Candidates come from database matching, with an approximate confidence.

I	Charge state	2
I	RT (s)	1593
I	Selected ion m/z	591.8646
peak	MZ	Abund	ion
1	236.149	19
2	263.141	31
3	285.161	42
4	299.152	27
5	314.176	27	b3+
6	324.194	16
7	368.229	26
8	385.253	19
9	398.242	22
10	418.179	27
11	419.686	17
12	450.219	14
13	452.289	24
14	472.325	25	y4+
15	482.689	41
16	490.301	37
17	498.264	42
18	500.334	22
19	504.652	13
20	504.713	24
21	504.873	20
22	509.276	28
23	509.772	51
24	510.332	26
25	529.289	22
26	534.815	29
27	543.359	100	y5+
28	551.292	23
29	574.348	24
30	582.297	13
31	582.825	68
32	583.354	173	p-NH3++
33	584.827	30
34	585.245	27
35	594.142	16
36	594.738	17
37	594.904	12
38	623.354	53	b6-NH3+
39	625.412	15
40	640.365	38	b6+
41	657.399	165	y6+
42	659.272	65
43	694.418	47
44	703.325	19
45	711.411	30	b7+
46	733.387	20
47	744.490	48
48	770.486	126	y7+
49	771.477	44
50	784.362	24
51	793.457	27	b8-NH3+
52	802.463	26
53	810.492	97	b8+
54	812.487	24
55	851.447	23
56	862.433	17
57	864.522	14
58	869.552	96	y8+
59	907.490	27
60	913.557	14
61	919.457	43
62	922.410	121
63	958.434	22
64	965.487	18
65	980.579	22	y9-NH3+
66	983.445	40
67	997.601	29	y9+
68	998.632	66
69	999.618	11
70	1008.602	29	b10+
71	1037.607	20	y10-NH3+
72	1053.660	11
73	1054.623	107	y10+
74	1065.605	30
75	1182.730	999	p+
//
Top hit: KGQVLNAVVVR, 99%
Formula: C52H95N17O14 | Calculated mass: 1181.7244 Da | Cleavages seen: 9 of 10 | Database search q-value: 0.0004

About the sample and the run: Digest: trypsin. Tandem mass spectra were obtained on timsTOF Pro.